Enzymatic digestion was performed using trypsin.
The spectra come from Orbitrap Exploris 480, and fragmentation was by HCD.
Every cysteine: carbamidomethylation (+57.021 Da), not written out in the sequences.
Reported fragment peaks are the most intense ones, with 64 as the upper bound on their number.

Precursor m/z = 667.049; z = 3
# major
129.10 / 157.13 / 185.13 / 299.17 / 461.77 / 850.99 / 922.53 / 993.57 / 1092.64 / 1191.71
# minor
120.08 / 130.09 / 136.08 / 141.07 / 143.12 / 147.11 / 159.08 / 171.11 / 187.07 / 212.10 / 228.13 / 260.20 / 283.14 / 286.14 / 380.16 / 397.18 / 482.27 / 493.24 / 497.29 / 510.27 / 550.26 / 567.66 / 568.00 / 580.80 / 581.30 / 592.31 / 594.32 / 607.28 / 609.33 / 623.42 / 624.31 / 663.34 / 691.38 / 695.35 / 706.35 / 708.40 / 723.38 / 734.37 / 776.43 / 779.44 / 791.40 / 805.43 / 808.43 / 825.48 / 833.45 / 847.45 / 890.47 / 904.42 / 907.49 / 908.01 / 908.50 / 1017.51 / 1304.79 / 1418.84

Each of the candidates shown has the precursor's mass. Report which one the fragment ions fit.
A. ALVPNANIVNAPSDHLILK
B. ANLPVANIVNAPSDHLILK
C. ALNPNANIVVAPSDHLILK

C. Ion types: b and y; matched: 10 for A, 10 for B and 21 for C.

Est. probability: 0.99
Labelled peaks: 129.10: y1-H2O; 130.09: y1-NH3; 143.12: internal VA-CO; 147.11: y1; 157.13: a2; 171.11: internal VA; 185.13: b2; 212.10: internal NP; 228.13: internal LN; 260.20: y2; 283.14: internal PNA; 299.17: b3; 397.18: internal NPNA; 461.77: y8++; 482.27: a5; 493.24: b5-NH3; 497.29: y9++; 510.27: b5; 550.26: internal PSDHL; 567.66: y16+++; 568.00: y16+++ 13C; 581.30: b6; 609.33: internal PNANIV; 623.42: y5; 663.34: internal PSDHLI; 695.35: b7; 791.40: b8-NH3; 808.43: b8; 825.48: y7; 850.99: y16++; 890.47: b9-NH3; 907.49: b9; 908.01: y17++; 908.50: b9 13C; 922.53: y8; 993.57: y9; 1092.64: y10; 1191.71: y11; 1304.79: y12; 1418.84: y13